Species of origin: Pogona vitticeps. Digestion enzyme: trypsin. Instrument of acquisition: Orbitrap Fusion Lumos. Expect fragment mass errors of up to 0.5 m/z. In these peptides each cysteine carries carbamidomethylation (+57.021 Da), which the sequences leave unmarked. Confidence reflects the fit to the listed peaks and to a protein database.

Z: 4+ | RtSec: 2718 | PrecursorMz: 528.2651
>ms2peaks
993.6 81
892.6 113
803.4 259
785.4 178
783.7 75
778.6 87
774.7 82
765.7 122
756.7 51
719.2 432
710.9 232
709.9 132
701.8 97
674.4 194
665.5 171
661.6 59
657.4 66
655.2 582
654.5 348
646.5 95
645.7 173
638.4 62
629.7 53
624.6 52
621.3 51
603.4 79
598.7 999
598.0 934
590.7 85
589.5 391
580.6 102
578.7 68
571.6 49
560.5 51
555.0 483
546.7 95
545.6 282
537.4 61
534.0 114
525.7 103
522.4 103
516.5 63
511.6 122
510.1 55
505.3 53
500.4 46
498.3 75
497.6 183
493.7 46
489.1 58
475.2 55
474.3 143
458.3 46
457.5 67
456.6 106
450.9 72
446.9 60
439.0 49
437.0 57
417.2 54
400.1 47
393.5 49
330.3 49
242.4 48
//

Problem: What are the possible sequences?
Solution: QSEEAEELSNTNLSKFRK [99%]

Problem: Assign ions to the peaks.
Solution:
m/z 598.0: y10^2+
m/z 719.2: y12^2+
m/z 654.5: y11^2+
m/z 545.6: y9-H2O^2+
m/z 803.4: b7
m/z 674.4: b6
m/z 497.6: y8^2+
m/z 785.4: b7-H2O
m/z 645.7: y11-H2O^2+
m/z 665.5: y5
m/z 474.3: b4
m/z 709.9: y12-H2O^2+
m/z 892.6: y7
m/z 778.6: y6
m/z 774.7: y13-H2O^2+
m/z 993.6: y8
m/z 783.7: y13^2+
m/z 446.9: y7^2+
m/z 475.2: b4 13C
m/z 560.5: y4-H2O